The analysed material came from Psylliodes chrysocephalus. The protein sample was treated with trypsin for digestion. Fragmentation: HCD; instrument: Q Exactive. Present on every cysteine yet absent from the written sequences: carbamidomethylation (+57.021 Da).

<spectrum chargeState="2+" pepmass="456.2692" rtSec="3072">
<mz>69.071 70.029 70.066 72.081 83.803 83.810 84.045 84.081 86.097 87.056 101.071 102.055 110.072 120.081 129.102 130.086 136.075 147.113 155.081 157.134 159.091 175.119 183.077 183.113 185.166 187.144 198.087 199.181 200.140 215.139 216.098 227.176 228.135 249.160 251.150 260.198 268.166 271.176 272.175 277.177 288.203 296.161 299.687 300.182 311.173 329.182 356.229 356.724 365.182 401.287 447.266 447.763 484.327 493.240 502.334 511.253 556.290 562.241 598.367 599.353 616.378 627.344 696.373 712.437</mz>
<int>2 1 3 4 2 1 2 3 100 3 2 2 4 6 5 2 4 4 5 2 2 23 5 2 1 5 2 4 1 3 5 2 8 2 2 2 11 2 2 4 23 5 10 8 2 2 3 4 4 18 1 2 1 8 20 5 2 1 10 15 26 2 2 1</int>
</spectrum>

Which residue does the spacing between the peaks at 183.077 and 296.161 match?
Subtraction gives 113.084, which matches the residue mass of leucine or isoleucine (L/I) (113.084).

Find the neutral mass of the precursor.
The expression (m/z − 1.00728) × 2 evaluates to 910.524 Da.

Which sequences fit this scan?
(-17.03)-QAINTIIR
Conf.: confident

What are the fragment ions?
175.119 y1
288.203 y2
401.287 y3
502.334 y4
616.378 y5
183.077 b2
296.161 b3
511.253 b5
271.176 y2-NH3
484.327 y4-H2O
598.367 y5-H2O
599.353 y5-NH3
299.687 y5-H2O^2
300.182 y5-NH3^2
712.437 y6-NH3
356.229 y6-H2O^2
356.724 y6-NH3^2
493.240 b5-H2O
84.045 a1
155.081 a2
268.166 a3
447.266 prec-H2O^2
187.144 internal TI-CO
198.087 internal NT-H2O
199.181 internal II-CO
200.140 internal IN-CO
215.139 internal TI
216.098 internal NT
227.176 internal II
228.135 internal IN
311.173 internal INT-H2O
329.182 internal INT
86.097 Imm-L/I
87.056 Imm-N
101.071 Imm-Q

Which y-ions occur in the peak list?
y1, y2, y3, y4 and y5.

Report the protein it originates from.
phosphoglucomutase (alpha-D-glucose-1,6-bisphosphate-dependent) (PSYICH_LOCUS15297, A0A9P0GIZ6), residues 68 to 75.

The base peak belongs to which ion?
At m/z 86.097 the ion is Imm-L/I, which denotes the immonium ion of leucine or isoleucine.